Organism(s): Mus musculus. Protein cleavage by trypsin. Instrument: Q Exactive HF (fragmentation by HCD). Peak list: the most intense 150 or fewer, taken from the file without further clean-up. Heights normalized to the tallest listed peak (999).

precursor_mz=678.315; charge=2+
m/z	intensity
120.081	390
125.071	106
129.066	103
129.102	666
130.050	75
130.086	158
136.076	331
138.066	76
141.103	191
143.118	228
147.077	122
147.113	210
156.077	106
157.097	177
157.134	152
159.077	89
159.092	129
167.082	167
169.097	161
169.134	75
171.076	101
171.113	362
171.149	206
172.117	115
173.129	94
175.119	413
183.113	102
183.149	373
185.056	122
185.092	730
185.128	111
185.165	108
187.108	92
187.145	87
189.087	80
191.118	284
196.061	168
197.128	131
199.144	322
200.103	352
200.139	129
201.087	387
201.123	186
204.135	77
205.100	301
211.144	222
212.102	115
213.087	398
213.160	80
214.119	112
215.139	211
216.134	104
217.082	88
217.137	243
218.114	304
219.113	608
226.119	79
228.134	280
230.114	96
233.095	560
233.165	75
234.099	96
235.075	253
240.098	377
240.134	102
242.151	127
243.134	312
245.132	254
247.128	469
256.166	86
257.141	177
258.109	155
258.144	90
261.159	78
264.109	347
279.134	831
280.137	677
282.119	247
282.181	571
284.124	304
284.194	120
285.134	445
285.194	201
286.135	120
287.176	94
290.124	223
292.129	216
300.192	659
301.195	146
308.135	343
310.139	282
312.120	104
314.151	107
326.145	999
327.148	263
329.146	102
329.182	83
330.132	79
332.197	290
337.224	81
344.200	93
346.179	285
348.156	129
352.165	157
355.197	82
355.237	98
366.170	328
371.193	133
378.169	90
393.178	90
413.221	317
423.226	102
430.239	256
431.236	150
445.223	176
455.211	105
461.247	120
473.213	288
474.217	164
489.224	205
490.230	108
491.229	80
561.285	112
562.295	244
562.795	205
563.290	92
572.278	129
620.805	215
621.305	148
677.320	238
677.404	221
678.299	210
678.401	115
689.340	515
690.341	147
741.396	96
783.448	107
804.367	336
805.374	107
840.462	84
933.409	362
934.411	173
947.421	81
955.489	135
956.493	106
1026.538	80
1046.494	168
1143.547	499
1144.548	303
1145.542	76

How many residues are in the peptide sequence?
It has 13 residues.

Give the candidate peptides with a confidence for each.
1) DPPLEDGAMPSAR, probability 99%

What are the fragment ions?
175.119 [y1] | 185.092 [a2] | 213.087 [b2] | 292.129 [b3-H2O] | 310.139 [b3] | 423.226 [b4] | 430.239 [y4] | 561.285 [y5] | 572.278 [y11++] | 620.805 [y12++] | 621.305 [y12++ 13C] | 689.340 [y7] | 690.341 [y7 13C] | 804.367 [y8] | 805.374 [y8 13C] | 933.409 [y9] | 934.411 [y9 13C] | 1046.494 [y10] | 1143.547 [y11] | 1144.548 [y11 13C] | 1145.542 [y11 13C2]

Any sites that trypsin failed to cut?
Zero missed sites.

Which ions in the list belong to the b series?
b2, b3 and b4.

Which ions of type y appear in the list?
y1, y4, y5, y7, y8, y9, y10, y11 and y12.